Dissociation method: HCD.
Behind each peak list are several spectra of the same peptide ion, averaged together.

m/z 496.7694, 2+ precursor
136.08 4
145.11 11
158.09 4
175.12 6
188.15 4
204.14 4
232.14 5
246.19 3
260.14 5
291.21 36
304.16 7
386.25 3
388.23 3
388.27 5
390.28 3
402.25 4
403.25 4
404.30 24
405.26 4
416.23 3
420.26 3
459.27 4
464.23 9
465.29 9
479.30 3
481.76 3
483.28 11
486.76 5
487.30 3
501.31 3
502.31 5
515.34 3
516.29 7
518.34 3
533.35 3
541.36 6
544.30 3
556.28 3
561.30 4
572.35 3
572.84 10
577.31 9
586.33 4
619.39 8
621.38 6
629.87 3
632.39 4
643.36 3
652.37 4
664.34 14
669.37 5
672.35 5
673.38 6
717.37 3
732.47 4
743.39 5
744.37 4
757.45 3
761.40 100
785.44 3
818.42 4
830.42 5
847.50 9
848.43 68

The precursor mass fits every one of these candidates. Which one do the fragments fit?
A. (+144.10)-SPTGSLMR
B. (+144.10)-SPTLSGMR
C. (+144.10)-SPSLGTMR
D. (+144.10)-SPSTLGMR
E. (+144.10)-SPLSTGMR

Candidate C.

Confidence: 99%
Peak assignments:
175.12: y1
464.23: y4
577.31: y5
664.34: y6
761.40: y7
232.14: b1
416.23: b3
586.33: b5
818.42: b7
158.09: y1-17
743.39: y7-18
744.37: y7-17
669.37: b6-18
204.14: a1
388.23: a3
145.11: intact tag